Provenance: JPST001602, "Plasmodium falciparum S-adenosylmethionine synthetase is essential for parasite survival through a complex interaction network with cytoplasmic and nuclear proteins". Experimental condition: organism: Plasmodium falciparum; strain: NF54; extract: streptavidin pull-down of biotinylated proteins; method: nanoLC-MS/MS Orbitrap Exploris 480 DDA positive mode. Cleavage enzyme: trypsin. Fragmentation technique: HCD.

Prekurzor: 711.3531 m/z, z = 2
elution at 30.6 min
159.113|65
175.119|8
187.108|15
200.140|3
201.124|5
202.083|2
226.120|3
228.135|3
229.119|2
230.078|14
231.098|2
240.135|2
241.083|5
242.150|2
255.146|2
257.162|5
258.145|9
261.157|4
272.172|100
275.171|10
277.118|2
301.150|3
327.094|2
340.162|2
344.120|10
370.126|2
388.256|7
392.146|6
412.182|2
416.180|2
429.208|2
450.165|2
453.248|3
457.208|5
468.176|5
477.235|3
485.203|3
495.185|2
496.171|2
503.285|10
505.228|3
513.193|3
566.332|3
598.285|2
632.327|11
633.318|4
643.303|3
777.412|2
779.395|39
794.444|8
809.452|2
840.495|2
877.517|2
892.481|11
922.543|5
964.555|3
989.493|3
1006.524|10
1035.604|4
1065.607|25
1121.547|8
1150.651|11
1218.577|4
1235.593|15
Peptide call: SVNDNIFEDIQK
Confidence in the match: 99%
Calculated mass: 1420.6834 Da; Explained intensity: 54%; Bonds covered: 9 of 11; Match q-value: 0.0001; Order not shown by the fragments: S1-V2, Q11-K12
Annotated peaks: {"y2+": 275.171, "y3+": 388.256, "y4+": 503.285, "y5+": 632.327, "y6+": 779.395, "y7+": 892.481, "y8+": 1006.524, "y9+": 1121.547, "y10+": 1235.593, "b2+": 187.108, "b3+": 301.150, "b4+": 416.180, "b6+": 643.303, "y2-H2O+": 257.162, "y2-NH3+": 258.145, "y8-NH3+": 989.493, "y10-NH3+": 1218.577, "b5-NH3+": 513.193, "a2+": 159.113, "NI-CO internal": 200.140, "ND-CO internal": 202.083, "NI internal": 228.135, "ND internal": 230.078, "IQ internal": 242.150, "FE internal": 277.118, "NDN internal": 344.120, "FED internal": 392.146, "NDNI internal": 457.208, "IFED internal": 505.228}
Another precursor seems to contribute: DLKPQNLLIDPR [z=2] - y1+ 175.119, b2+ 229.119, y2+ 272.172, b7+ 809.452, y7+ 840.495, b8+ 922.543, y9+ 1065.607, b10+ 1150.651